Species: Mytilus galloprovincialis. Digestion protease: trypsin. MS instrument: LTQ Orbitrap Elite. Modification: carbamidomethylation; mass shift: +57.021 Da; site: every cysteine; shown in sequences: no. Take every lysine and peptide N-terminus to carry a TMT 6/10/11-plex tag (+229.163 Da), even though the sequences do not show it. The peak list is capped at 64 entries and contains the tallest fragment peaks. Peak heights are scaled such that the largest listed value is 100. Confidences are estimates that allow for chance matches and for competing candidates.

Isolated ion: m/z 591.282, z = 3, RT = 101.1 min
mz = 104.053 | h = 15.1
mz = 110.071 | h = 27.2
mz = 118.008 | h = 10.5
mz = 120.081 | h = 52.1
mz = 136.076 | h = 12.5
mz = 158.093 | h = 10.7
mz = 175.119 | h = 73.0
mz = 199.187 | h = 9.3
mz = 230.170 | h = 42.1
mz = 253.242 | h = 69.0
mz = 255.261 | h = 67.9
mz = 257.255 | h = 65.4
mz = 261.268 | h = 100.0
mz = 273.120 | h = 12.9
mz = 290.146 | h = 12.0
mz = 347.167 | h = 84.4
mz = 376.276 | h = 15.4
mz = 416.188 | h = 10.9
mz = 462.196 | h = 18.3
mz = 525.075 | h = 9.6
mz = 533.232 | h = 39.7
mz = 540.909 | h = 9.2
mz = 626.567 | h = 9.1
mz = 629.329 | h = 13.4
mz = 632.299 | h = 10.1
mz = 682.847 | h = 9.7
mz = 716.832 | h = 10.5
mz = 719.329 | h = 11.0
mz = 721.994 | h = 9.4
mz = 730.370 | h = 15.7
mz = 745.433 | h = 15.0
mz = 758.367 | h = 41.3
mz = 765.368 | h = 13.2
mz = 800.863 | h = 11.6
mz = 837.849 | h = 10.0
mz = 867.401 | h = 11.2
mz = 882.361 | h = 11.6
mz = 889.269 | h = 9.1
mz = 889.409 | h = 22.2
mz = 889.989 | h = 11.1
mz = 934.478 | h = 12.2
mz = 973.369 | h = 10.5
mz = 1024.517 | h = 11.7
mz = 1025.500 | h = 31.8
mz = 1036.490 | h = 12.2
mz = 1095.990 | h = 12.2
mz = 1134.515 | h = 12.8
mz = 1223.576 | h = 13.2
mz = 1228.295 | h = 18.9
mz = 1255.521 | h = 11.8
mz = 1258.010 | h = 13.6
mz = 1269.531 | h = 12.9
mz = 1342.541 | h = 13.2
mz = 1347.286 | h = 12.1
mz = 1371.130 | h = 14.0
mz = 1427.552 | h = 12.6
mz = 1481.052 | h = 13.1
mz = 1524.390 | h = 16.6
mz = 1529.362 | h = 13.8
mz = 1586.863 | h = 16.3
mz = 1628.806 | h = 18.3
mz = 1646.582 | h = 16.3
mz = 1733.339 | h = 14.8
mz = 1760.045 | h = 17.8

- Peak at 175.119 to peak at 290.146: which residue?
  The interval measures 115.027 and matches aspartate (D), residue mass 115.027.

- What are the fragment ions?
  175.119 is y1 +R; 290.146 is y2 +D; 347.167 is y3 +G; 462.196 is y4 +N(deam); 533.232 is y5 +A; 632.299 is y6 +V; 719.329 is y7 +S; 1255.521 is y11; 158.093 is y1-NH3; 273.120 is y2-NH3; 629.329 is b3-NH3; 758.367 is b4-NH3; 889.409 is b5-NH3; 1036.490 is b6-NH3; 104.053 is imm(M); 120.081 is imm(F); 230.170 is tag ion

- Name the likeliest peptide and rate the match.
  MREEMFSVAN(deam)GDR (very high)

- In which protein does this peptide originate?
  Collagen, type VI, alpha (MGAL_10B022863, A0A8B6H779), residues 2586 to 2598.

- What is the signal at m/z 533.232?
  You are looking at y5 at m/z 533.232, which corresponds to the last 5 residues (ANGDR), charge 1+.